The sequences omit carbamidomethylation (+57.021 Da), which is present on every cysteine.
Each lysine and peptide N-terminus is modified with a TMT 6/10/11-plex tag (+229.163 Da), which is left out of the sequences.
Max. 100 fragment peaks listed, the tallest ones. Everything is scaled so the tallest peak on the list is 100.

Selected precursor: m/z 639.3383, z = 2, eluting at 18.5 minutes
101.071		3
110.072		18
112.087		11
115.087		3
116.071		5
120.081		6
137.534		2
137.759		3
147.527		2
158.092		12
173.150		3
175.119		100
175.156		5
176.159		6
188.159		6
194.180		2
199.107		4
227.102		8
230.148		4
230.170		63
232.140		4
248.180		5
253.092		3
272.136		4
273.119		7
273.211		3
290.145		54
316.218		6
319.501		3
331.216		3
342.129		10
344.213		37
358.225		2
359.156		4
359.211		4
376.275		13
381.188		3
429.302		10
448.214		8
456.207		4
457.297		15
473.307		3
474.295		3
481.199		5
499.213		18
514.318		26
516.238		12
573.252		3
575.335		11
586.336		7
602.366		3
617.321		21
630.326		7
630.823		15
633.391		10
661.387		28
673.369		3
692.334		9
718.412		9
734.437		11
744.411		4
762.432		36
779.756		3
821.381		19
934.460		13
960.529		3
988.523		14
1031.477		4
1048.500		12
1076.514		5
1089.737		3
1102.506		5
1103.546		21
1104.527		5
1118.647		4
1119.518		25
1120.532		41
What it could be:
* NLGFTPEDR: near certain, 99%
Modified residues: only the fixed ones
Formula: C53[13C]4H89N14[15N]O18
Monoisotopic mass: 1276.6615 Da
Precursor error: +0.5 ppm
Matched intensity: 65%
Bond coverage: 7 of 8
Protein: 3'-phosphoadenosine 5'-phosphosulfate synthase 1 (PAPSS1, A0A8V0XTM2)
Residues: 98-106
Precursor neutral mass: 1276.662 Da
Order not fixed by the main ion series: P6-E7
Peak annotations:
m/z 112.087: imm(R-NH3)
m/z 120.081: imm(F)
m/z 158.092: y1-NH3
m/z 175.119: y1
m/z 199.107: internal TP
m/z 227.102: internal PE
m/z 230.170: whole tag
m/z 272.136: y2-H2O
m/z 273.119: y2-NH3
m/z 290.145: y2
m/z 316.218: a1
m/z 342.129: internal PED
m/z 344.213: b1
m/z 429.302: a2
m/z 457.297: b2
m/z 499.213: y4-NH3
m/z 514.318: b3
m/z 516.238: y4
m/z 630.326: precursor-H2O²⁺
m/z 630.823: precursor-NH3²⁺
m/z 633.391: a4
m/z 661.387: b4
m/z 734.437: a5
m/z 762.432: b5
m/z 821.381: y7
m/z 934.460: y8
m/z 960.529: a7
m/z 988.523: b7
m/z 1103.546: b8

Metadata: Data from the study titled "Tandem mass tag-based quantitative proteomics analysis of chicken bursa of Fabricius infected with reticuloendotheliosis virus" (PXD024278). The sample derives from Gallus gallus. Conditions of this sample: strain: specific-pathogen-free chicken; material: bursa of Fabricius; fraction: 8. The protein sample was treated with trypsin for digestion. The instrument in this experiment was Q Exactive Plus; ions were fragmented by HCD.